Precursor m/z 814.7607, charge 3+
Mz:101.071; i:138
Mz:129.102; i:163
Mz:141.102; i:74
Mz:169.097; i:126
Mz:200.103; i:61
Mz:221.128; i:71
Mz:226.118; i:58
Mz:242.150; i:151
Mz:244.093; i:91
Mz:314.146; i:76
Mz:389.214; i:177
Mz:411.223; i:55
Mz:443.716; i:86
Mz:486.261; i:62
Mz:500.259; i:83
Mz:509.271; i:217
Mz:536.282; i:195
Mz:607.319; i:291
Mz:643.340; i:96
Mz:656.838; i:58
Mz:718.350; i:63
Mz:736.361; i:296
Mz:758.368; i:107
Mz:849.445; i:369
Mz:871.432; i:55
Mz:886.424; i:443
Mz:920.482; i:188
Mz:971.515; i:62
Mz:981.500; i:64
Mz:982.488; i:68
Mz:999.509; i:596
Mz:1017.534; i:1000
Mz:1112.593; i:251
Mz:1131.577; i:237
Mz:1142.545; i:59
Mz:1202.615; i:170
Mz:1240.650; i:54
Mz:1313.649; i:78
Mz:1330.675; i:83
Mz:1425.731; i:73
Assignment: NKGTLEDQIIQANPALEAFGNAK
How sure: 99%
Not ruled out: n/a
Elemental formula: C106H172N30O36; Explained intensity: 96%; Bond coverage: 14 of 22; From protein: Myosin-6 (MYH6, P13533); Protein's organism: Homo sapiens; Neutral mass: 2441.260 Da; Residues whose order the peaks leave open: N1-E6, G20-K23
Fragment matches:
Mz:101.071; i:138; ann:imm Q
Mz:129.102; i:163; ann:y1-H2O
Mz:141.102; i:74; ann:PA-CO internal
Mz:169.097; i:126; ann:PA internal
Mz:200.103; i:61; ann:QA internal
Mz:221.128; i:71; ann:n/a
Mz:226.118; i:58; ann:b2-NH3
Mz:242.150; i:151; ann:QI internal
Mz:244.093; i:91; ann:DQ internal
Mz:314.146; i:76; ann:QAN internal
Mz:389.214; i:177; ann:y4
Mz:411.223; i:55; ann:PALE internal
Mz:443.716; i:86; ann:b8²⁺
Mz:486.261; i:62; ann:n/a
Mz:500.259; i:83; ann:b9²⁺
Mz:509.271; i:217; ann:y10²⁺
Mz:536.282; i:195; ann:y5
Mz:607.319; i:291; ann:y6
Mz:643.340; i:96; ann:b6
Mz:656.838; i:58; ann:y13-H2O²⁺
Mz:718.350; i:63; ann:y7-H2O
Mz:736.361; i:296; ann:y7
Mz:758.368; i:107; ann:b7
Mz:849.445; i:369; ann:y8
Mz:871.432; i:55; ann:n/a
Mz:886.424; i:443; ann:b8
Mz:920.482; i:188; ann:y9
Mz:971.515; i:62; ann:a9
Mz:981.500; i:64; ann:b9-H2O
Mz:982.488; i:68; ann:b9-NH3
Mz:999.509; i:596; ann:b9
Mz:1017.534; i:1000; ann:y10
Mz:1112.593; i:251; ann:b10
Mz:1131.577; i:237; ann:y11
Mz:1142.545; i:59; ann:n/a
Mz:1202.615; i:170; ann:y12
Mz:1240.650; i:54; ann:b11
Mz:1313.649; i:78; ann:y13-NH3
Mz:1330.675; i:83; ann:y13
Mz:1425.731; i:73; ann:b13

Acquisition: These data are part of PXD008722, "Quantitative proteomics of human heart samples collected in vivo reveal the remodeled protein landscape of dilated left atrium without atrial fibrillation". The sample was prepared from Homo sapiens. Experimental condition: material: right atrium biopsy; clinical group: mitral valve regurgitation; fraction: 11. Proteins were proteolysed with trypsin. The instrument was Q Exactive, and the fragmentation method was HCD.